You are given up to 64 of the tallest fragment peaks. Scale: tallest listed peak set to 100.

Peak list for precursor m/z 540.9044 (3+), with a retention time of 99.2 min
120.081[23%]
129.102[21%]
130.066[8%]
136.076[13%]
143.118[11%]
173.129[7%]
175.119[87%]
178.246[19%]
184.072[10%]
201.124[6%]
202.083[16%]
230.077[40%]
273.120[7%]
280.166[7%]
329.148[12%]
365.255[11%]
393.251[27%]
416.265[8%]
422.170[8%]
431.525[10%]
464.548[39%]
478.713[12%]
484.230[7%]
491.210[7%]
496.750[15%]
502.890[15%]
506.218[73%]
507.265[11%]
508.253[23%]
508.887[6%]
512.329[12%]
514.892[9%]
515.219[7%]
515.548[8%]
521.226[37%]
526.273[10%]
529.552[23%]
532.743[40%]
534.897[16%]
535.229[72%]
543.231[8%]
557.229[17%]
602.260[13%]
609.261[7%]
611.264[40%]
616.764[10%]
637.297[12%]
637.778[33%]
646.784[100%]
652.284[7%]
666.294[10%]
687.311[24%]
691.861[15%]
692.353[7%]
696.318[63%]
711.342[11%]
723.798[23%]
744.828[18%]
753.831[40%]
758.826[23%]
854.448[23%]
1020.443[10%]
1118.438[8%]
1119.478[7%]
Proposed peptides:
1. NDVAGYAAALEAFDR plus a calcium ion in place of two protons (+37.947 Da), site not determined	0.40
Neutral mass: 1619.691 Da
Peak annotations:
mz,ion
646.784,y12^2
175.119,y1
535.229,precursor-17^3
696.318,y13^2
611.264,y11^2
753.831,y14^2
230.077,b2
464.548,y13^3
637.778,y12-18^2
687.311,y13-18^2
120.081,imm. F
508.253,y4
744.828,y14-18^2
202.083,a2
534.897,precursor-18^3
502.890,y14^3
602.260,b6-18
136.076,imm. Y
329.148,b3
431.525,y12^3
273.120,y2-17

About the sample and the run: The material is from Moorella thermoacetica ATCC 39073. Sample details: strain: ATCC 39073. The protease here was trypsin. Recorded with HCD fragmentation (instrument: Orbitrap Fusion Lumos).